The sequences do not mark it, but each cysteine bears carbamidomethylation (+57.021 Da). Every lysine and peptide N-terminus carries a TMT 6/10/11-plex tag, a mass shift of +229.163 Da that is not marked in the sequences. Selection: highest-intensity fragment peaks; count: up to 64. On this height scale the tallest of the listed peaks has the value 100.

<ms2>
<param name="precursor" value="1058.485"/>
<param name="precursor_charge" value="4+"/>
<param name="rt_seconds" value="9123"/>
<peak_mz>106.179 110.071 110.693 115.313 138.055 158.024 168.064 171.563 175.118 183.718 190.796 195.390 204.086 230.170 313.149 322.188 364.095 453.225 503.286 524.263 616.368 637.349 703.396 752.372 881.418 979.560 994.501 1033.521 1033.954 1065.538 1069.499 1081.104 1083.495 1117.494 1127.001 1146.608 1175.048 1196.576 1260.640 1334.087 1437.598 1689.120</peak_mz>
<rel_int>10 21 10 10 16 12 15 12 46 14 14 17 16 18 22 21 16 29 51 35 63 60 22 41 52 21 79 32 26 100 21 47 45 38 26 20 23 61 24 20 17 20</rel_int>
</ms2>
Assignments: 175.12 -> y_1 +R, 322.19 -> y_2 +F, 453.23 -> y_3 +M, 524.26 -> y_4 +A, 637.35 -> y_5 +L, 752.37 -> y_6 +D, 881.42 -> y_7 +E, 994.50 -> y_8 +L, 1065.54 -> y_9 +A, 1196.58 -> y_10 +M, 1083.50 -> y_20++, 503.29 -> b_3 +MAA, 616.37 -> b_4 +I, 703.40 -> b_5 +S, 1033.52 -> b_8 +ESN, 1146.61 -> b_9 +I, 1260.64 -> b_10 +N, 1117.49 -> b_19-H2O++, 313.15 -> int PSQ, 110.07 -> imm(H), 230.17 -> cleaved tag
Likeliest peptide: MAAISESNINFCGSHCGVSIGEDGPSQMALEDLAMFR [90%]
Mods: only the fixed ones | Molecular formula: C174[13C]4H281N48[15N]O60S5 | Calculated monoisotopic mass: 4229.9151 Da | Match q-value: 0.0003 | Source protein: Transketolase (TKT, A0ABI7YVR3) | Residues whose order the peaks leave open: M1-A3, E6-N8, F11-G17, V18-Q27

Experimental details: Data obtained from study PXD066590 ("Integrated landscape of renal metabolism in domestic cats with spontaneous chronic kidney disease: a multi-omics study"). The sample is from Felis catus. The sample: material: kidney cortex. The proteins underwent trypsin digestion. What were the spectra measured on? Orbitrap Fusion Lumos.